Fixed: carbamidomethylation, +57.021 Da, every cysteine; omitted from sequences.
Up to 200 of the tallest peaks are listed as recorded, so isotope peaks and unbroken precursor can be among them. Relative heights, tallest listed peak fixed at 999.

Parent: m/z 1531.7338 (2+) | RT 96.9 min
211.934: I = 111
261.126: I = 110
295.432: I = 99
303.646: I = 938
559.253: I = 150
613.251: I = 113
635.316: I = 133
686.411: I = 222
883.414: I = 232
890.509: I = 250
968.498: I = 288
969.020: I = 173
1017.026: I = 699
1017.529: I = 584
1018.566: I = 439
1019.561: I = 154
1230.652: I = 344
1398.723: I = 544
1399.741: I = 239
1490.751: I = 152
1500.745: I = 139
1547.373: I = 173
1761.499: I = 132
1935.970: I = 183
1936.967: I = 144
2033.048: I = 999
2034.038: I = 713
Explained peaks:
890.509,y8
1018.566,y9
1230.652,y11
1398.723,y13
1935.970,y18
968.498,y18^2+
2033.048,y19
1017.026,y19^2+
883.414,b8
261.126,internal LM[Oxidation]
559.253,internal PSNLM[Oxidation]
635.316,internal PPPNQT
1017.529,y19^2+ 13C
1019.561,y9 13C
1936.967,y18 13C
2034.038,y19 13C
Peptide candidates:
- ENLDPSNLM[Oxidation]PPPNQTPAPDQPFALSTVR	fairly high, 90%
Modifications: oxidation on M9
Formula: C133H208N36O45S
Mass error: -9.3 ppm
Share of listed intensity explained: 71%
Cleavages seen: 7 of 27
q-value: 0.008
Protein's organism: Homo sapiens
Observed mass: 3061.453 Da
Stretches of unproven order: E1-L8, P11-T15, P16-A17, P18-D19, P21-R28

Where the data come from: Species in the dataset: Caenorhabditis elegans and Homo sapiens. Digestion of the proteins employed trypsin. The instrument in this experiment was Q Exactive HF; ions were fragmented by HCD.